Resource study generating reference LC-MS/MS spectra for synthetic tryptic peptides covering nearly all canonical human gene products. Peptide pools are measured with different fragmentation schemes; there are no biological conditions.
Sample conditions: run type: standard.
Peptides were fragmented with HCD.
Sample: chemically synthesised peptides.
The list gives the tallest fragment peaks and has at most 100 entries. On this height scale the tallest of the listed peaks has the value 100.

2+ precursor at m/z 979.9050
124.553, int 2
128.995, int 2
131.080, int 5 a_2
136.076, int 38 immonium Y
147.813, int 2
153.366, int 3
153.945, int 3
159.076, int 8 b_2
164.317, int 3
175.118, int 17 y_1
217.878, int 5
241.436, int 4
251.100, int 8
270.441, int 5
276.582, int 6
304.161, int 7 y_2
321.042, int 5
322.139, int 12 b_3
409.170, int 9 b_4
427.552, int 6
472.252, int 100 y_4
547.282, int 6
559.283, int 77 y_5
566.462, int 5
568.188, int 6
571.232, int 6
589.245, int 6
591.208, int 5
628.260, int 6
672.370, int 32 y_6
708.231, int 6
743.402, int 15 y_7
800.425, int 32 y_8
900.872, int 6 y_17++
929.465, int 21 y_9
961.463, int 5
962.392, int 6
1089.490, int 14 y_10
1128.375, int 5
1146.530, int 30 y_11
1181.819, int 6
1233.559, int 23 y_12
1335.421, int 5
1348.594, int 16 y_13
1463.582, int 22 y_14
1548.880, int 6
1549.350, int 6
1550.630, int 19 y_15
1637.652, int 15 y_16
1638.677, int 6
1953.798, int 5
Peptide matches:
- SAYSSDDSGC[+57.0215]EGALSPAER | confident, 99%
Modified residues: carbamidomethylation on C10
Formula: C77H119N23O35S
Bonds covered: 16 of 18